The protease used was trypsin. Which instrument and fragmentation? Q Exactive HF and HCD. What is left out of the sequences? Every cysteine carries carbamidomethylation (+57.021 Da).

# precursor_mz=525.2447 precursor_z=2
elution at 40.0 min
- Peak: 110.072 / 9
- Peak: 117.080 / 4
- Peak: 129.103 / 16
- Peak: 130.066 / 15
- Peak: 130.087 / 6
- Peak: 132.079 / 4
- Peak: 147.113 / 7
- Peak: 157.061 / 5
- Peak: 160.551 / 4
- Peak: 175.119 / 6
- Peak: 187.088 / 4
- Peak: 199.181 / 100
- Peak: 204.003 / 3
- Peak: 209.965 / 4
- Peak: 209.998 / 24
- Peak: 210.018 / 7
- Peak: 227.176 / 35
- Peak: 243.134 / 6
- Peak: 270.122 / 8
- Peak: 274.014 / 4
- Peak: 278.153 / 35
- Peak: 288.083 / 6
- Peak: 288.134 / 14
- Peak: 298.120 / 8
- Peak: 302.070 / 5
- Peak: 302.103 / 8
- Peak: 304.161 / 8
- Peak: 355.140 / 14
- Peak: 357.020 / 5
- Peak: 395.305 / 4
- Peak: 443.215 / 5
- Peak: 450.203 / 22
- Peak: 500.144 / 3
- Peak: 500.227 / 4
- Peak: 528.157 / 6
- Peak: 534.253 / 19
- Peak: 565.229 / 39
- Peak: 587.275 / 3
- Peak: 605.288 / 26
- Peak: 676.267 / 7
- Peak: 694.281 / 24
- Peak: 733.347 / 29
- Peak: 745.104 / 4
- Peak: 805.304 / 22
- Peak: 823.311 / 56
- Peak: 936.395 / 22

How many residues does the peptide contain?
Peptide length = 9 residues.

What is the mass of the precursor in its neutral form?
1048.475 Da. Working: subtract the proton mass 1.00728 from the m/z, then multiply by 2.

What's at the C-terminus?
Lysine (K)

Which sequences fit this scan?
- LLEEN[+0.9840]GDMK [very strong, 99%]

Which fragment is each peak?
* 129.10 = y1-H2O
* 130.09 = y1-NH3
* 147.11 = y1
* 199.18 = a2
* 227.18 = b2
* 243.13 = int(LE)
* 278.15 = y2
* 288.08 = int(N[+0.9840]GD)
* 450.20 = y4
* 565.23 = y5
* 676.27 = y6-H2O
* 805.30 = y7-H2O
* 823.31 = y7
* 936.40 = y8